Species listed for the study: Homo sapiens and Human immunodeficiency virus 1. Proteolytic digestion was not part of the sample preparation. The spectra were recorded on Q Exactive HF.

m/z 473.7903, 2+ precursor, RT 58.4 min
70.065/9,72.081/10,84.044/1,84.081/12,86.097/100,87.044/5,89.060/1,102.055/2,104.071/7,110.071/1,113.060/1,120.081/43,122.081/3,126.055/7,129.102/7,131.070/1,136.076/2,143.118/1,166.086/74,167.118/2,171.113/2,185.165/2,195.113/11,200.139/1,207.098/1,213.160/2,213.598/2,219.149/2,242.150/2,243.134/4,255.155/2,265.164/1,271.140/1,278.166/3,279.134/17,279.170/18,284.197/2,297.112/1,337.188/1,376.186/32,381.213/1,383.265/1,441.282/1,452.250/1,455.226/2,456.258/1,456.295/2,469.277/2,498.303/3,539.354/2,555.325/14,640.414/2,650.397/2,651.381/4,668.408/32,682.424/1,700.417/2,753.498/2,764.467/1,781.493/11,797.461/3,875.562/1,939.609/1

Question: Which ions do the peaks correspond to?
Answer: y1 +F (166.09), y2 +L (279.17), b2 +KA (200.14), b5 +AQV (498.30), b6 +G (555.33), b6^2 (278.17), b7 +L (668.41), b8 +L (781.49), b7-18 (650.40), b7-17 (651.38), b8-17 (764.47), a7 (640.41), a8 (753.50), internal GL-28 (143.12), internal GL (171.11), internal AAQ (271.14), internal GLL (284.20), internal VGLL (383.27), imm V (72.08), imm Q-17 (84.04), imm K-17 (84.08), imm L/I (86.10), imm F (120.08)

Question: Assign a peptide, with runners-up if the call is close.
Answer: KAAQVGLLF
Match confidence: 95%

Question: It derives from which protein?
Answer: TELO2-interacting protein 2 (TTI2, Q6NXR4, Homo sapiens), residues 112 to 120.

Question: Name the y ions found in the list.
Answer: y1 and y2.